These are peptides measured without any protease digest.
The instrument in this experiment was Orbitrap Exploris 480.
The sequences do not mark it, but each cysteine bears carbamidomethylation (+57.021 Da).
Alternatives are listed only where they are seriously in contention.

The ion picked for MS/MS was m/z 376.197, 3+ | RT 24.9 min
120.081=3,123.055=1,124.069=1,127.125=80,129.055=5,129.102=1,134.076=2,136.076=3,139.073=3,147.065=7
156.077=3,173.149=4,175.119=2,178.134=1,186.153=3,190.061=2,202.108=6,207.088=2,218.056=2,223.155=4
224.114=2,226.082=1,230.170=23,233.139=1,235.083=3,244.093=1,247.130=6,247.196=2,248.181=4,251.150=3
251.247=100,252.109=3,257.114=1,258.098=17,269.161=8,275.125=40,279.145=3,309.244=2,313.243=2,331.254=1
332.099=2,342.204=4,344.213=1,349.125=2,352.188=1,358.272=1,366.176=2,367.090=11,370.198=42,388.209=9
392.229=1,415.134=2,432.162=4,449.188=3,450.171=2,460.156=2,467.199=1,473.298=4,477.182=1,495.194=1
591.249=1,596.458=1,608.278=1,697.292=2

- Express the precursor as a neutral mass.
  Taking the proton mass 1.00728 off the m/z and then multiplying by 3 gives 1125.569 Da.

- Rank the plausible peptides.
  HHIIENNHI
Assignment confidence: 98%

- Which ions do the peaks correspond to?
  247.130: a2 | 251.150: b4 2+ | 257.114: b2-H2O | 269.161: y2 | 275.125: b2 | 366.176: y3-NH3 | 370.198: prec-H2O 3+ | 388.209: b3 | 495.194: int. ENNH | 608.278: y5-H2O

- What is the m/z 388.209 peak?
  The signal at m/z 388.209 is annotated b3: the first 3 residues (HHI), charge 1+.

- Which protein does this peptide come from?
  Protein mono-ADP-ribosyltransferase PARP9 (PARP9, Q8IXQ6), residues 543 to 551.

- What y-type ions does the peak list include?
  y2.